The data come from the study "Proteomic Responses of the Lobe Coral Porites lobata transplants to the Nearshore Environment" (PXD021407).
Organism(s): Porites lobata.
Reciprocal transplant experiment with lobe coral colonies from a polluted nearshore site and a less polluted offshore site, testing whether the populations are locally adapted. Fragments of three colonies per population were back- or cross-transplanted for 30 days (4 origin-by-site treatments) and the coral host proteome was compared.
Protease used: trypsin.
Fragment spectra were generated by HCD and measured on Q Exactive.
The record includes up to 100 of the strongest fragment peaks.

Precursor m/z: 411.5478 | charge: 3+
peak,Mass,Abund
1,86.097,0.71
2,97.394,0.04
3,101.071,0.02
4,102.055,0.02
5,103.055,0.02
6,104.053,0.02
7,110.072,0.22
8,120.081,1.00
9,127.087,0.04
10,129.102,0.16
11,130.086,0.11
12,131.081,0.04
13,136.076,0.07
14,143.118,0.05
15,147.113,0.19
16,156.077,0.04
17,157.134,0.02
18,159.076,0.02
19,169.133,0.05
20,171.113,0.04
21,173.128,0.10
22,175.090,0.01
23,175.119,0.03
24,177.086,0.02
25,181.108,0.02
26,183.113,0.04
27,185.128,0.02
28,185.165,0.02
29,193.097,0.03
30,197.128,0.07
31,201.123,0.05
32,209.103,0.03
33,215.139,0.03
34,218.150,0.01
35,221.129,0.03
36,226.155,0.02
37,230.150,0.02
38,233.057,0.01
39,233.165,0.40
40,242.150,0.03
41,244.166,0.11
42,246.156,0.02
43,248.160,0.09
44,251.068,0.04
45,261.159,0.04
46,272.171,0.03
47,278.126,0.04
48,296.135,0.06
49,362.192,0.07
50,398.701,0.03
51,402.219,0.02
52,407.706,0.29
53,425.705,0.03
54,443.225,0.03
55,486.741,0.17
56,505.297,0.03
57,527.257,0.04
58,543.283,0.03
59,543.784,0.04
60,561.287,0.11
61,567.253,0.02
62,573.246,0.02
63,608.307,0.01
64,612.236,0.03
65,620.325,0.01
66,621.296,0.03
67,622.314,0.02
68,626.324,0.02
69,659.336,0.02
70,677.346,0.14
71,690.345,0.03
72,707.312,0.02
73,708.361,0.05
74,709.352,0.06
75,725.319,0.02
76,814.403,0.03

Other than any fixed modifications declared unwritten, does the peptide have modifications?
Negative.

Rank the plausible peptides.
{"FISAHGDGSLTK": "99%"}

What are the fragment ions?
120.081 imm. F
86.097 imm. L/I
233.165 a2
407.706 y8^2+
110.072 imm. H
147.113 y1
486.741 y10^2+
129.102 y1-18
677.346 y7
130.086 y1-17
173.128 internal IS-28
248.160 y2
197.128 internal LT-18
296.135 internal SAH
201.123 internal IS
261.159 b2
278.126 internal SAH-18
131.081 internal SA-28
183.113 internal IS-18
543.784 y11^2+ M+1
398.701 y8-18^2+
505.297 y5
215.139 internal LT
543.283 y11^2+
443.225 y9^2+
814.403 y8
209.103 internal AH
159.076 internal SA
230.150 y2-18
659.336 y7-18
181.108 internal AH-28
620.325 y6

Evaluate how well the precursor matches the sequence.
+1.5 ppm, based on a calculated m/z of 411.5472.

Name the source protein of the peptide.
Lethal giant larvae (PLOB_00004736, A0ABN8NB81), residues 248 to 259.